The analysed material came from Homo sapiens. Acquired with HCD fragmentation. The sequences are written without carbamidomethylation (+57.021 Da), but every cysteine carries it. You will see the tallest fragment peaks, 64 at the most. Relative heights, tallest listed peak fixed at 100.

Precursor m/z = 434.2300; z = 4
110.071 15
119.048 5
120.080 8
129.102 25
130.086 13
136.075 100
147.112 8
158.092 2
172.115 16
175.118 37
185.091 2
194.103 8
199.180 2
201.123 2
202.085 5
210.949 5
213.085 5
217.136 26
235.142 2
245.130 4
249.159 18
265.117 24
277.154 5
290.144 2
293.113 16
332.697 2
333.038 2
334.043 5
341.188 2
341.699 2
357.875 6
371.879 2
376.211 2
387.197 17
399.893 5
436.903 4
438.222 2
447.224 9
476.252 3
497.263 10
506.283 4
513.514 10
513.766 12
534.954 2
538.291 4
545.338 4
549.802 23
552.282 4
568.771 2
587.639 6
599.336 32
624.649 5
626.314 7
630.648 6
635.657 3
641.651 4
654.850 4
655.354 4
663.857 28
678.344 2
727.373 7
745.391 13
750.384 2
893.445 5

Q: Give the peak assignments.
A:
mz,ion
136.08,imm Y
175.12,y1
599.34,y11^2
663.86,y12^2
217.14,a2
265.12,int. YE-CO
549.80,y10^2
249.16,int. IY-CO
387.20,y3
293.11,int. YE
745.39,y13^2
497.26,y13^3
194.10,y3^2
727.37,y7
277.15,int. IY
213.09,int. PD
399.89,y11^3
506.28,y9^2
655.35,y12-NH3^2
245.13,b2
654.85,y12-H2O^2
185.09,int. PS
290.14,y2
158.09,y1-NH3
534.95,y14^3

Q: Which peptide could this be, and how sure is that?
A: MIYEVSKRPSGVPDR [almost certain, 99%]

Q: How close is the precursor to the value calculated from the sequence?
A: Calculation gives m/z 434.2305, hence an error of -1.2 ppm.

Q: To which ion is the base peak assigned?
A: It is imm Y at m/z 136.075: the immonium ion of tyrosine.